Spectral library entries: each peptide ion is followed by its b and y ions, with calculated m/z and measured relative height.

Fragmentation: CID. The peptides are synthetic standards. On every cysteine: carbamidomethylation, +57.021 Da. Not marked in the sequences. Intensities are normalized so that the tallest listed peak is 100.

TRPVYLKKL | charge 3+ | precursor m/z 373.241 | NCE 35
132.102 22 y1+
178.108 1 b3++
251.192 19 y4++
258.156 14 b2+
260.197 35 y2+
309.174 20 b5++
332.723 35 y5++
355.209 61 b3+
365.716 5 b6++
382.257 1 y6++
388.292 40 y3+
429.763 4 b7++
430.784 14 y7++
454.277 100 b4+
493.811 57 b8++
501.376 66 y4+
617.341 34 b5+
664.439 17 y5+
730.425 9 b6+
763.508 1 y6+
858.520 14 b7+
860.560 1 y7+

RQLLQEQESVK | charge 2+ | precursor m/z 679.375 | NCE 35
246.181 9 y2+
285.167 8 b2+
320.200 3 b5++
333.213 47 y3+
360.182 3 y6++
384.722 6 b6++
398.251 16 b3+
424.211 3 y7++
448.751 13 b7++
462.256 10 y4+
511.335 46 b4+
513.272 8 b8++
537.295 52 y9++
556.788 15 b9++
590.314 29 y5+
601.325 5 y10++
606.323 27 b10++
639.394 63 b5+
719.357 17 y6+
768.436 67 b6+
847.416 8 y7+
896.495 41 b7+
960.500 6 y8+
1025.537 100 b8+
1073.584 9 y9+
1112.569 44 b9+
1201.642 17 y10+
1211.638 93 b10+

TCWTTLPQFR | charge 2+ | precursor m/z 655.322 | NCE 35
262.086 15 b2+
322.187 2 y2+
381.219 1 y6++
448.165 8 b3+
450.246 2 y3+
524.782 6 y8++
547.299 100 y4+
549.213 9 b4+
604.798 8 y9++
660.383 12 y5+
761.430 21 y6+
763.344 27 b6+
860.397 1 b7+
862.478 27 y7+
988.456 1 b8+
1048.557 43 y8+
1135.524 2 b9+
1208.588 1 y9+

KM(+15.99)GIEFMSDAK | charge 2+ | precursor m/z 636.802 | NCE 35
218.150 41 y2+
276.128 5 y5++
276.138 5 b2+
288.147 1 b5++
333.159 4 b3+
333.177 4 y3+
361.681 1 b6++
414.184 1 y7++
420.209 10 y4+
427.201 2 b7++
446.243 5 b4+
470.717 1 b8++
470.726 1 y8++
499.237 1 y9++
528.230 5 b9++
551.249 10 y5+
563.749 7 b10++
572.754 24 y10++
575.286 10 b5+
698.318 26 y6+
722.354 4 b6+
827.360 29 y7+
853.395 9 b7+
940.427 9 b8+
940.444 9 y8+
997.466 54 y9+
1055.454 100 b9+
1126.491 22 b10+
1144.501 82 y10+

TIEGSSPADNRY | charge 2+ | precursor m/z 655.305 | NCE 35
215.139 15 b2+
338.182 3 y2+
344.182 10 b3+
368.175 9 y6++
401.203 4 b4+
411.691 3 y7++
452.225 24 y3+
455.207 1 y8++
488.235 7 b5+
548.239 97 y10++
564.768 24 b11++
567.252 11 y4+
575.267 16 b6+
604.781 2 y11++
638.289 4 y5+
672.320 1 b7+
735.342 100 y6+
743.357 2 b8+
822.374 37 y7+
858.384 9 b9+
909.406 12 y8+
966.428 41 y9+
972.427 1 b10+
1095.470 46 y10+
1128.528 1 b11+
1208.554 1 y11+

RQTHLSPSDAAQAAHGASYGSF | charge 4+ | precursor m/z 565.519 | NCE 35
166.086 9 y1+
175.096 1 b4+++
253.118 7 y2+
262.140 2 b4++
274.152 2 b7+++
285.167 1 b2+
303.163 1 b8+++
310.140 10 y3+
318.682 5 b5++
341.505 2 b9+++
362.198 21 b6++
365.184 2 b10+++
386.215 2 b3+
388.863 4 b11+++
413.180 1 y8++
431.550 4 b12+++
448.698 3 y9++
454.241 4 b8++
455.229 9 b13+++
473.203 14 y4+
484.217 4 y10++
511.754 9 b9++
523.274 13 b4+
524.594 16 b15+++
543.601 21 b16+++
547.273 51 b10++
548.246 33 y11++
567.280 1 b17+++
582.791 5 b11++
583.765 2 y12++
619.283 2 y13++
625.287 2 y19+++
631.272 1 y6+
636.358 3 b5+
646.821 5 b12++
658.970 2 y20+++
669.652 100 b20+++
676.797 4 y14++
682.339 4 b13++
688.294 2 y7+
701.656 7 y21+++
717.858 6 b14++
720.313 3 y15++
723.390 8 b6+
786.387 3 b15++
812.355 1 y17++
814.898 1 b16++
820.442 1 b7+
825.353 1 y8+
850.417 10 b17++
893.933 15 b18++
896.390 2 y9+
907.474 1 b8+
937.427 1 y19++
967.427 1 y10+
975.464 1 b19++
987.951 1 y20++
1022.501 1 b9+
1047.491 1 b21++
1164.576 1 b11+

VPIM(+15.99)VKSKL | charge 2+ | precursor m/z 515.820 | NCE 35
197.128 4 b2+
238.166 1 y4++
260.197 2 y2+
310.213 3 b3+
347.229 5 y3+
361.217 1 y6++
386.225 3 b7++
417.760 8 y7++
450.273 84 b8++
457.248 13 b4+
466.286 100 y8++
475.324 8 y4+
556.316 4 b5+
574.392 4 y5+
684.411 7 b6+
721.428 10 y6+
771.443 4 b7+
834.512 8 y7+
899.538 1 b8+
931.565 2 y8+

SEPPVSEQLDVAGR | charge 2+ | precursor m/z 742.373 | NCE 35
217.082 4 b2+
232.140 8 y2+
303.178 26 y3+
314.135 7 b3+
379.711 1 y7++
402.246 48 y4+
411.187 5 b4+
444.233 1 y8++
487.749 1 y9++
510.256 30 b5+
517.273 34 y5+
537.283 1 y10++
585.809 14 y11++
597.288 15 b6+
630.357 26 y6+
698.857 4 y13++
726.330 20 b7+
758.416 36 y7+
854.389 14 b8+
887.458 35 y8+
967.473 24 b9+
974.490 100 y9+
1073.559 8 y10+
1082.500 21 b10+
1170.611 66 y11+
1181.568 31 b11+
1252.606 17 b12+
1267.664 48 y12+
1309.627 4 b13+